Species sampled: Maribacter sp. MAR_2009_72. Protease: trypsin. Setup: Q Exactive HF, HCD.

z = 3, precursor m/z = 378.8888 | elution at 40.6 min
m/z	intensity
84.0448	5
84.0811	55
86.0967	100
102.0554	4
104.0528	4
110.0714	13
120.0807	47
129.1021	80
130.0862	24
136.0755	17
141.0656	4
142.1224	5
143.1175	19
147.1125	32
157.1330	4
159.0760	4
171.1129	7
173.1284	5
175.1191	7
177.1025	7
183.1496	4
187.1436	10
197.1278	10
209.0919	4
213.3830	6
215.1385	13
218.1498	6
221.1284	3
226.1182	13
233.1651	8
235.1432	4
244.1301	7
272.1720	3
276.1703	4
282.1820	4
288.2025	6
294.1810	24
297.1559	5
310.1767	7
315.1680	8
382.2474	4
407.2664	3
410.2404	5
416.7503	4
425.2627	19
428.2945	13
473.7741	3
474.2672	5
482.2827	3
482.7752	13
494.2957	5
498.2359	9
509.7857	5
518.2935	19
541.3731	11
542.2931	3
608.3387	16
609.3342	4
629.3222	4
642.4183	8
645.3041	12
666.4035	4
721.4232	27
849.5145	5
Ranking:
1. VADKLNSLFK	99%
PTMs: none
Chemical formula: C52H87N13O15
Precursor error: +0.1 ppm
Explained intensity: 67%
Bonds covered: 9 of 9
Observed mass: 1133.645 Da
Peak assignments: Imm-L/I = 86.10; y1-H2O = 129.10; Imm-K-NH3 = 84.08; Imm-F = 120.08; y1 = 147.11; y6 = 721.42; y2 = 294.18; y1-NH3 = 130.09; y7^2+ = 425.26; a2 = 143.12; y9^2+ = 518.29; y5 = 608.34; y8^2+ = 482.78; int. ADK = 315.17; b2 = 171.11; int. DK = 244.13; y7 = 849.51; y4 = 494.30; y9-NH3^2+ = 509.79; y8-NH3^2+ = 474.27; y7-NH3^2+ = 416.75; y2-H2O = 276.17; y8-H2O^2+ = 473.77; y3 = 407.27